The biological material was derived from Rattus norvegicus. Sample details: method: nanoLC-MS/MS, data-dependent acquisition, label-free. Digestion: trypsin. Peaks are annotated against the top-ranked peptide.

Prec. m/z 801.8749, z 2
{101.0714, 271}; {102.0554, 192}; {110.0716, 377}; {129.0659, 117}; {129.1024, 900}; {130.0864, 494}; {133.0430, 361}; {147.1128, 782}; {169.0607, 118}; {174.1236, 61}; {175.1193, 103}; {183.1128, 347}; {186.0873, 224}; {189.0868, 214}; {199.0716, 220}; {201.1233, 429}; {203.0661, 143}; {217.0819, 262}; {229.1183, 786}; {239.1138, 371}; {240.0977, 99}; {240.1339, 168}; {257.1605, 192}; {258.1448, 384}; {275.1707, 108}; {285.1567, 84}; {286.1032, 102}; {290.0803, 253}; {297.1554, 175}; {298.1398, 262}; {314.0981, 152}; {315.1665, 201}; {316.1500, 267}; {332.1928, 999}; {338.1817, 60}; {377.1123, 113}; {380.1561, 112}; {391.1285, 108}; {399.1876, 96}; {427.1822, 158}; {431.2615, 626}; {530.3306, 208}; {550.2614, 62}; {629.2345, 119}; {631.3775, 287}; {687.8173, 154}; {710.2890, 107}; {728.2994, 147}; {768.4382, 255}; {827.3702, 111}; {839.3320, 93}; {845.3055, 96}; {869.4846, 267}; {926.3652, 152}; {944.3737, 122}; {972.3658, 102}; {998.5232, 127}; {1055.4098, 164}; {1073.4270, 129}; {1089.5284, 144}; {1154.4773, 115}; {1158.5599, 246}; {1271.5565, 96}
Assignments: 147.1128 = y1 +K, 275.1707 = y2 +Q, 332.1928 = y3 +G, 431.2615 = y4 +V, 530.3306 = y5 +V, 631.3775 = y6 +T, 768.4382 = y7 +H, 869.4846 = y8 +T, 998.5232 = y9 +Q[Deamidated], 1158.5599 = y10 +C[Carbamidomethyl], 687.8173 = y12++ +SE, 229.1183 = b2 +LD, 316.1500 = b3 +S, 972.3658 = b8, 1073.4270 = b9 +T, 1271.5565 = b11 +VV, 129.1024 = y1-H2O, 130.0864 = y1-NH3, 257.1605 = y2-H2O, 258.1448 = y2-NH3, 315.1665 = y3-NH3, 298.1398 = b3-H2O, 427.1822 = b4-H2O, 1055.4098 = b9-H2O, 1154.4773 = b10-H2O, 201.1233 = a2, 944.3737 = a8, 186.0873 = internal GQ, 189.0868 = internal SE-CO, 199.0716 = internal SE-H2O, 203.0661 = internal DS, 217.0819 = internal SE, 239.1138 = internal TH, 285.1567 = internal VGQ, 290.0803 = internal EC[Carbamidomethyl], 338.1817 = internal HTV, 377.1123 = internal SEC[Carbamidomethyl], 391.1285 = internal C[Carbamidomethyl]Q[Deamidated]T, 101.0714 = imm Q, 102.0554 = imm E, 110.0716 = imm H, 133.0430 = imm C(cam)
Assignment: LDSEC[Carbamidomethyl]Q[Deamidated]THTVVGQK
Reliability: firm
Alternative assignments: none close
PTMs: carbamidomethylation on C5 and deamidation on Q6
Error: -0.2 ppm
Intensity explained: 82%
Bond coverage: 12 of 13
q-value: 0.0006
Source protein: Odorant-binding protein (Obp1f, P08937)
Protein positions: 75-88
Measured neutral mass: 1601.735 Da
Residues whose order the peaks leave open: L1-D2